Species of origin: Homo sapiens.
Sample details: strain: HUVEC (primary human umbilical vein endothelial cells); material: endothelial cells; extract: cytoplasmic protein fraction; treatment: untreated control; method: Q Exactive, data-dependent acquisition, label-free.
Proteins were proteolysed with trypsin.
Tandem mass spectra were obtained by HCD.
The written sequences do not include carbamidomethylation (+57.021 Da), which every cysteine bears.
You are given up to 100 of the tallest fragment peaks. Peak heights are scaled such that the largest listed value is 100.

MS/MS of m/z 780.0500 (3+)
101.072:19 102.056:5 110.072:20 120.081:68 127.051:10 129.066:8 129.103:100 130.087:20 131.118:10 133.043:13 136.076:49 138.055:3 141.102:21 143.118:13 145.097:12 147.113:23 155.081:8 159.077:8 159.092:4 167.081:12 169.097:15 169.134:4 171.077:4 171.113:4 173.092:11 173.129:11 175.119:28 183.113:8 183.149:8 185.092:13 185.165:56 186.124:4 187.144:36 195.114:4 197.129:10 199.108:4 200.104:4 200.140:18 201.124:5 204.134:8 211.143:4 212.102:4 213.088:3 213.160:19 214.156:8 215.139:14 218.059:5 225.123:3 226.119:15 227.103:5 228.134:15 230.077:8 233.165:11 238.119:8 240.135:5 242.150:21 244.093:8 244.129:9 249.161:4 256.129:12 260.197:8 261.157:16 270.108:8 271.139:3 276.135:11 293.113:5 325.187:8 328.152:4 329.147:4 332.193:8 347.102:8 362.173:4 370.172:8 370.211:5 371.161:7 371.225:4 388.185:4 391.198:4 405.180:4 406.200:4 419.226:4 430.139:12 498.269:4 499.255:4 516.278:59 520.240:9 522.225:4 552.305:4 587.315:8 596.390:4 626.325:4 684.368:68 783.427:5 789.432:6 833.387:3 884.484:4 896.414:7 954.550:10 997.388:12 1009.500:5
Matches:
1. VIYDKDQFVCGETVPAPSANK: 99%
Modifications: only the fixed ones; Matched intensity: 49%; Bonds covered: 10 of 20; Protein match: Diphthamide biosynthesis protein 3 (DPH3, Q96FX2); Residues: 57-77; Neutral mass: 2337.128 Da; Order taken from the database: V1-I2, Y3-F8, V9-E12, T13-V14
Marked peaks: imm. Q = 101.072, imm. E = 102.056, imm. F = 120.081, y1-H2O = 129.103, y1-NH3 = 130.087, imm. C(cam) = 133.043, imm. Y = 136.076, y1 = 147.113, a2 = 185.165, b2 = 213.160, APS-H2O internal = 238.119, y2-NH3 = 244.129, APS internal = 256.129, y2 = 261.157, y3 = 332.193, CGE internal = 347.102, PSAN internal = 370.172, y4 = 419.226, y5-H2O = 498.269, y5-NH3 = 499.255, y5 = 516.278, y6 = 587.315, y7 = 684.368, y9 = 884.484, b8 = 1009.500